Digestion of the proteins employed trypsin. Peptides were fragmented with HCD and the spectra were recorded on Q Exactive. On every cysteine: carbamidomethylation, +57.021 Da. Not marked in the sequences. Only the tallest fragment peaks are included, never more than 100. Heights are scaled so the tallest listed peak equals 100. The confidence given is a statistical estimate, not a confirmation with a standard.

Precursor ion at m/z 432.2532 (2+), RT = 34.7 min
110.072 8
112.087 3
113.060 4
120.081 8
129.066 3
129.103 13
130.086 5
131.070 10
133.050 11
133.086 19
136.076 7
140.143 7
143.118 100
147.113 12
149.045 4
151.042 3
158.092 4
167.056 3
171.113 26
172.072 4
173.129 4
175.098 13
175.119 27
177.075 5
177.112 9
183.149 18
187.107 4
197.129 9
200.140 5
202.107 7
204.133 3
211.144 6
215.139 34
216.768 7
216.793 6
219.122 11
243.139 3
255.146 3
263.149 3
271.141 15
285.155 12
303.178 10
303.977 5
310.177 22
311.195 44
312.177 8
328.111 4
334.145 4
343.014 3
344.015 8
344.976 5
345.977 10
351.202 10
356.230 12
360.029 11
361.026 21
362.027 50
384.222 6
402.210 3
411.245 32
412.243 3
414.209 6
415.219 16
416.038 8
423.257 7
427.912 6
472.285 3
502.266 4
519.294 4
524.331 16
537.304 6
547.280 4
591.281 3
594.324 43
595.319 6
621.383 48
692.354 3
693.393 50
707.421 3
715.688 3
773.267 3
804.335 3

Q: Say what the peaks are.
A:
129.103  y1-H2O
130.086  y1-NH3
136.076  immonium Y
143.118  a2
147.113  y1
171.113  b2
271.141  internal VGN
285.155  internal GNI
310.177  y2
384.222  internal IVGN
423.257  y3
519.294  y4-H2O
537.304  y4
594.324  y5
693.393  y6

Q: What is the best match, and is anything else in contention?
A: GIVGNIYK (near certain)

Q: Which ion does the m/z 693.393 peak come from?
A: mz=693.393; ion=y6; description=the last 6 residues (VGNIYK), charge 1+

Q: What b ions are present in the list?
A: b2.